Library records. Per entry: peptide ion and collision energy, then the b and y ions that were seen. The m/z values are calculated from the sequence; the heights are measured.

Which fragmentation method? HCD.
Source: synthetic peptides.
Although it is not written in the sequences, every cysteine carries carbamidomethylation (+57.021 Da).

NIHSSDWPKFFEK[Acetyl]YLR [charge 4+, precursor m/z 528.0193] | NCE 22
175.119  10 (y1)
226.137  8 (y3^2)
228.134  2 (b2)
288.203  31 (y2)
311.190  16 (y4^2)
327.646  2 (b6^2)
365.193  2 (b3)
375.711  2 (y5^2)
420.685  29 (b7^2)
423.905  17 (y9^3)
451.266  91 (y3)
485.931  2 (y10^3)
553.604  19 (b13^3)
586.827  5 (y8^2)
606.793  9 (b10^2)
621.372  26 (y4)
627.981  20 (y14^3)
635.353  100 (y9^2)
654.284  31 (b6)
665.676  2 (y15^3)
680.328  26 (b11^2)
728.393  6 (y10^2)
744.849  32 (b12^2)
750.414  3 (y5)
829.902  22 (b13^2)
840.363  17 (b7)
911.433  2 (b14^2)
1044.551  2 (y7)

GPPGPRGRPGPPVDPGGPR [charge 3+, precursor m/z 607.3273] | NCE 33
155.081  3 (b2)
175.119  1 (y1)
388.220  2 (b8^2)
446.238  1 (y9^2)
465.257  2 (b10^2)
483.267  62 (y5)
601.325  3 (y12^2)
669.357  100 (b14^2)
746.394  2 (b16^2)
774.905  6 (b17^2)
794.416  2 (y8)

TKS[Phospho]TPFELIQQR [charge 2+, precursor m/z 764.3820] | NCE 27
175.119  8 (y1)
230.150  67 (b2)
303.178  8 (y2)
397.148  5 (b3)
431.236  24 (y3)
498.196  2 (b4)
515.788  4 (y8^2)
544.320  18 (y4)
566.311  4 (y9^2)
657.404  19 (y5)
713.858  7 (y11^2)
786.447  10 (y6)
871.360  3 (b7)
933.515  6 (y7)
984.444  3 (b8)
1030.568  100 (y8)
1097.528  6 (b9)
1131.616  29 (y9)
1225.586  2 (b10)
1298.614  27 (y10)
1353.645  2 (b11)

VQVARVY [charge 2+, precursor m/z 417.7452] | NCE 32
182.081  5 (y1)
228.134  22 (b2)
277.674  3 (b5^2)
281.150  3 (y2)
327.208  10 (b6^2)
437.251  5 (y3)
508.288  34 (y4)
554.341  3 (b5)
607.356  100 (y5)
735.415  24 (y6)

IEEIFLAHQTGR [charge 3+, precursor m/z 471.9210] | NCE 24
232.140  1 (y2)
243.134  40 (b2)
299.656  5 (y5^2)
333.188  4 (y3)
335.175  6 (y6^2)
372.177  10 (b3)
391.717  10 (y7^2)
461.247  9 (y4)
465.251  35 (y8^2)
521.793  26 (y9^2)
586.315  100 (y10^2)
598.306  17 (y5)
632.329  1 (b5)
650.836  77 (y11^2)
669.343  19 (y6)
782.427  9 (y7)
929.495  8 (y8)

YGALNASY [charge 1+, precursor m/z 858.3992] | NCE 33
182.081  8 (y1)
221.092  51 (b2)
269.113  21 (y2)
292.129  100 (b3)
405.213  8 (b4)
454.193  2 (y4)
519.256  9 (b5)
590.293  13 (b6)
677.325  5 (b7)